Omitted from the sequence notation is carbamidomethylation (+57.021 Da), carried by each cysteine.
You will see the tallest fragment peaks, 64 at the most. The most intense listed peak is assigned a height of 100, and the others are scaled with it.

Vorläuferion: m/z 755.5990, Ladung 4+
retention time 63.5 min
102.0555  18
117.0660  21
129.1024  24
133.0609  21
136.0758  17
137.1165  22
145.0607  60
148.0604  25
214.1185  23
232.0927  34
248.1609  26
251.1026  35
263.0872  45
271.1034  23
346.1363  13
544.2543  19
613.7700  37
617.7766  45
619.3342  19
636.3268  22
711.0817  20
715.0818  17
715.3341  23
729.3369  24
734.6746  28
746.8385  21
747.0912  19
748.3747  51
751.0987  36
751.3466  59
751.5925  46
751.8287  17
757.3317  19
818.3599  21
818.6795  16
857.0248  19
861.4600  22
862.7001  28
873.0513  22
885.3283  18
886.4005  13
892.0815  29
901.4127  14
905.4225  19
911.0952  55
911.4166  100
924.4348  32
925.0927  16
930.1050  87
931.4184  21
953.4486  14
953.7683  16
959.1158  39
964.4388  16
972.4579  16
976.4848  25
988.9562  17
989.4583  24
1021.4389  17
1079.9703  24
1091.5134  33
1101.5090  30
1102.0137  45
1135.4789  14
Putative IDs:
* SGSGGGSAKEPQEERSQQQDDIEELETK [0.99]
Precursor error: +0.6 ppm
Intensity explained: 54%
Backbone bonds with an ion: 14 of 27
Protein match: Serine/threonine-protein kinase WNK1 (WNK1, Q9H4A3)
Protein positions: 183-210
Protein's organism: Homo sapiens
Stretches of unproven order: S1-G2, G6-E10, P11-Q12, E14-R15, S16-Q19, E24-E26, T27-K28
Labelled peaks: 102.06 immonium E | 117.07 a2 | 129.10 y1-H2O | 145.06 b2 | 232.09 b3 | 248.16 y2 | 271.10 b4-H2O | 346.14 b5 | 619.33 y5 | 729.34 b15²⁺ | 734.67 y18³⁺ | 748.37 y6 | 751.10 precursor-H2O⁴⁺ | 751.35 precursor-NH3⁴⁺ | 751.59 precursor-NH3⁴⁺+i | 818.36 b10 | 861.46 y7 | 892.08 y23³⁺ | 911.10 y24³⁺ | 924.43 y15²⁺ | 930.11 y25³⁺ | 959.12 y26³⁺ | 976.48 y8 | 988.96 y16²⁺ | 989.46 y16²⁺+i | 1079.97 b21²⁺ | 1091.51 y9 | 1101.51 y18²⁺ | 1102.01 y18²⁺+i

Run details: The sample was prepared from Homo sapiens. Experimental condition: material: prostate tissue, FFPE radical prostatectomy; extract: whole cell protein extract, FASP digest; method: super-SILAC spike-in, SAX fractionation, Q Exactive. Digestion was done with trypsin. Fragmentation used: HCD.